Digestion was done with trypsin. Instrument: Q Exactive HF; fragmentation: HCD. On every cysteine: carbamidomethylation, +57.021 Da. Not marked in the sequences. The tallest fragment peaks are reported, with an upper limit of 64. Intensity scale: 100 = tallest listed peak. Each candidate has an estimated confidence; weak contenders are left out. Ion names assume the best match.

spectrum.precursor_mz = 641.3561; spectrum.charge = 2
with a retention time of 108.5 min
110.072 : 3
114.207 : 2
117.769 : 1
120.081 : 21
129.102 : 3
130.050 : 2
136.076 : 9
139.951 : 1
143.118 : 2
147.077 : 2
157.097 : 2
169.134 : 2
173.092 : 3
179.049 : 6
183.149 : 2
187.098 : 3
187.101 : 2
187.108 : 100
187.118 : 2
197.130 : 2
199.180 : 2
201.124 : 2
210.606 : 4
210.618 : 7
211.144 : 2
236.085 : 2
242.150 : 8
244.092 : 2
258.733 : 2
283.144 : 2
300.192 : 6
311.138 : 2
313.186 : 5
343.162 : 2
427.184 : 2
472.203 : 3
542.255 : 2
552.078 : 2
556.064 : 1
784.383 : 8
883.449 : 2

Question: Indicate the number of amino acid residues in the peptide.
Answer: 13 residues long.

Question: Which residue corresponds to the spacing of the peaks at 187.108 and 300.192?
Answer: Measured gap 113.084 versus residue mass 113.084: a match to leucine or isoleucine (L/I).

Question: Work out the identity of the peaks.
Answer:
| m/z | ion |
|---|---|
| 187.108 | y2 +PA |
| 300.192 | y3 +L |
| 242.150 | b2 +LQ |
| 313.186 | b3 +A |
| 784.383 | b8 |
| 883.449 | b9 +V |
| 183.149 | int LP-CO |
| 211.144 | int LP |
| 244.092 | int EGG |
| 343.162 | int VEGG |

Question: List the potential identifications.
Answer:
#1 LQAVEGGEVVLPA [secure, 99%]

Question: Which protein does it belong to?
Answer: Endothelial cell-selective adhesion molecule (ESAM, Q96AP7), residues 40 to 52.

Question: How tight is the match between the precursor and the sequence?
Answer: Referenced to the computed m/z of 641.3561, the error is 0.0 ppm.

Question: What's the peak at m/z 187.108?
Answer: The m/z 187.108 peak is y2, meaning the last 2 residues (PA), charge 1+.

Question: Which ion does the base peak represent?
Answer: m/z 187.108 is labelled y2, which refers to the last 2 residues (PA), charge 1+.